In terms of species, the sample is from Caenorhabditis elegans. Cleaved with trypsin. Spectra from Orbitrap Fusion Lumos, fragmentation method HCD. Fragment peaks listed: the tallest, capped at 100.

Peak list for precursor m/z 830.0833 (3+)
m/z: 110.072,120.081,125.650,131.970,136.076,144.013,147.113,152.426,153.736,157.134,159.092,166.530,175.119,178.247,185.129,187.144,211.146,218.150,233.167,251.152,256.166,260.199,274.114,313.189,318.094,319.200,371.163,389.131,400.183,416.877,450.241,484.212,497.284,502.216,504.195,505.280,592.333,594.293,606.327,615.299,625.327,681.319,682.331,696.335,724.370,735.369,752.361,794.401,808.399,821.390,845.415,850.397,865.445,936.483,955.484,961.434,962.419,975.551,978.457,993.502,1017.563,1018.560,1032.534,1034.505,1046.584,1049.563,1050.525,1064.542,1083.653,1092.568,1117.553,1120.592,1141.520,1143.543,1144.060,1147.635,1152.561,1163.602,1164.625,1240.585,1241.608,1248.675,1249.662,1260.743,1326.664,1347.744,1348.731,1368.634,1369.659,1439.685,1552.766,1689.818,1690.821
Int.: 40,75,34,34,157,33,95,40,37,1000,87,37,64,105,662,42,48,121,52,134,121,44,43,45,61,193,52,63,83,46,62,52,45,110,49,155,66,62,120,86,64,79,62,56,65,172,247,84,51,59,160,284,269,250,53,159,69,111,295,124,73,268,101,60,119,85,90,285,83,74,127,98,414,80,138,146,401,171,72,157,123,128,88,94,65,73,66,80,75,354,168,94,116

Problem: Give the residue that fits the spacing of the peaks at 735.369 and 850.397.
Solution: Gap of 115.028 observed, consistent with residue mass 115.027 for aspartate (D).

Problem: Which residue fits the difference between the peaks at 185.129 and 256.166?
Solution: The step is 71.037; alanine (A) has residue mass 71.037 and matches it.

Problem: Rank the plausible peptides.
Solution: AIASDDLLHLAQVYQDETWTAK (very high)

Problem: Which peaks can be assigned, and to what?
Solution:
- 110.07: imm. H
- 136.08: imm. Y
- 147.11: y1
- 157.13: a2
- 159.09: imm. W
- 185.13: b2
- 218.15: y2
- 251.15: int. LH
- 256.17: b3
- 313.19: int. LAQ
- 318.09: int. SDD
- 319.20: y3
- 389.13: int. ASDD
- 505.28: y4
- 606.33: y5
- 735.37: y6
- 845.42: y14 2+
- 850.40: y7
- 936.48: b9
- 961.43: y8-NH3
- 978.46: y8
- 1049.56: b10
- 1120.59: b11
- 1141.52: y9
- 1143.54: y20-H2O 2+
- 1144.06: y20-NH3 2+
- 1152.56: y20 2+
- 1240.59: y10
- 1248.68: b12
- 1347.74: b13
- 1368.63: y11
- 1439.69: y12
- 1552.77: y13
- 1689.82: y14
- 1690.82: y14 13C

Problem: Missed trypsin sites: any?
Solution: There are none.

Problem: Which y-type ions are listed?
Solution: y1, y2, y3, y4, y5, y6, y7, y8, y9, y10, y11, y12, y13, y14 and y20.

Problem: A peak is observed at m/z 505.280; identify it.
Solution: Ion y4 is the peak at m/z 505.280: the last 4 residues (WTAK), charge 1+.